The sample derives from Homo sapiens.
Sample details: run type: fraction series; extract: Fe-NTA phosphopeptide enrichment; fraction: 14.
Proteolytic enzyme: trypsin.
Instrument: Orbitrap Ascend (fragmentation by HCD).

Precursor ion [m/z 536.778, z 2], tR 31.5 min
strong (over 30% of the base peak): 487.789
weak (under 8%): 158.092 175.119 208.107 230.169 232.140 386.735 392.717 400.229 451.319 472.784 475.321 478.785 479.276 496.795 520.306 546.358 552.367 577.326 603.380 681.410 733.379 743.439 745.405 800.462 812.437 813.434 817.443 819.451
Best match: [+304.2071]-GLAGAS[+79.9663]GR, 0.99
Calculated mass: 1071.5399 Da
Cleavages seen: 5 of 7
Taxon: Homo sapiens
Order not fixed by the main ion series: G1-L2, A5-S6
Ion assignments: 487.789 prec-H3PO4++ | 232.140 y2 | 175.119 y1 | 546.358 b3 | 743.439 b6-H3PO4 | 603.380 b4 | 475.321 b2 | 800.462 b7-H3PO4 | 158.092 y1-NH3